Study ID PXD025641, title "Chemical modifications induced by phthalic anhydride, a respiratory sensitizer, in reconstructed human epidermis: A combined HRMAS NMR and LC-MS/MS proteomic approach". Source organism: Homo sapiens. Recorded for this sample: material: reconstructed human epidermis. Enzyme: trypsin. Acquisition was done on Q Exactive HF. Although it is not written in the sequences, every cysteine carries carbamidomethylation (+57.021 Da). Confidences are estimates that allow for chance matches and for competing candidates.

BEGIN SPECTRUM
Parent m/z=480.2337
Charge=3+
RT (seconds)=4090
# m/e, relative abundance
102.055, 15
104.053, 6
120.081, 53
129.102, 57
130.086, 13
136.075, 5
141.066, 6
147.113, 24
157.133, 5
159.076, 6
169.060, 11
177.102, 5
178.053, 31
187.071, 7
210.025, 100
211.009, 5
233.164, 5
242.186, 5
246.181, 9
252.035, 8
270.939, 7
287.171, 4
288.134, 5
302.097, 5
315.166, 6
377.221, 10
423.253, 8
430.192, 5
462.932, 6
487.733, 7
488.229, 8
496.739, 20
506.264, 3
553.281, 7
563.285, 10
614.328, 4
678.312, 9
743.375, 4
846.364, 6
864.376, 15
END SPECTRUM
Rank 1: EGFLKGEDGEMVK
Match confidence: very strong, 99%
Modifications: none
Error: -1.2 ppm
Matched intensity: 62%
Cleavages seen: 10 of 12
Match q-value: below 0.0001
Protein's organism: Homo sapiens
Precursor neutral mass: 1437.679 Da
Order not fixed by the main ion series: E1-G2, G6-E7
Interpreted peaks: 147.113 is y(1) +K | 246.181 is y(2) +V | 377.221 is y(3) +M | 506.264 is y(4) +E | 563.285 is y(5) +G | 678.312 is y(6) +D | 864.376 is y(8) +GE | 496.739 is y(9)(2+) +K | 553.281 is y(10)(2+) +L | 187.071 is b(2) +EG | 129.102 is y(1)-H2O | 130.086 is y(1)-NH3 | 846.364 is y(8)-H2O | 487.733 is y(9)-H2O(2+) | 488.229 is y(9)-NH3(2+) | 169.060 is b(2)-H2O | 614.328 is b(6)-H2O | 743.375 is b(7)-H2O | 430.192 is b(8)-NH3(2+) | 102.055 is a(1) | 159.076 is a(2) | 242.186 is int(LK) | 302.097 is int(GED) | 315.166 is int(KGE) | 104.053 is imm M | 120.081 is imm F